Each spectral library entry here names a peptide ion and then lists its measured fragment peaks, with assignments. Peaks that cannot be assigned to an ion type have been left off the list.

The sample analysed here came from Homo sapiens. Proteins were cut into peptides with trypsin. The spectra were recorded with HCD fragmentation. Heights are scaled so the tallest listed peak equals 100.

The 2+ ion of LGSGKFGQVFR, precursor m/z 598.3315
120.081 13 imm. F
143.118 8 a2
158.092 5 y1-17
171.113 19 b2
175.119 32 y1
186.124 38 internal GK
255.145 5 internal SGK-18
258.144 5 b3
273.155 9 internal SGK
305.161 5 y2-17
322.188 9 y2
421.255 7 y3
606.336 59 y5
736.377 6 y6-17
753.404 100 y6
881.500 11 y7
938.521 13 y8
1025.552 11 y9
1082.572 17 y10
Assignment confidence: confident

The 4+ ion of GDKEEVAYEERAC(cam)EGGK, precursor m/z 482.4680
102.055 27 imm. E
129.102 61 y1-18
130.086 32 y1-17
136.076 80 imm. Y
147.113 51 y1
204.133 12 y2
258.143 17 internal KE
261.154 22 y3
412.180 7 b4-18
453.707 35 y8^2+
518.227 64 y9^2+
559.234 30 b5
599.762 100 y10^2+
635.280 72 y11^2+
658.303 24 b6
Assignment confidence: confident

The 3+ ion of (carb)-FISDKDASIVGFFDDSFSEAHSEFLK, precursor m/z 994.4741
120.080 100 imm. F
129.102 19 y1-18
130.086 11 y1-17
147.113 18 y1
163.086 32 a1
191.081 33 b1
260.196 12 y2
263.102 8 internal FD
304.165 22 b2
364.149 9 internal FSE
378.129 12 internal FDD
407.264 11 y3
536.306 9 y4
623.339 28 y5
749.345 9 b6
760.397 27 y6
820.382 9 b7
831.433 31 y7
889.402 14 b8-18
907.414 16 b8
960.477 17 y8
1002.487 8 b9-18
1020.496 12 b9
1047.509 38 y9
1194.577 15 y10
1281.609 17 y11
1396.637 15 y12
1511.662 26 y13
1658.732 13 y14
1862.819 9 y16
Assignment confidence: confident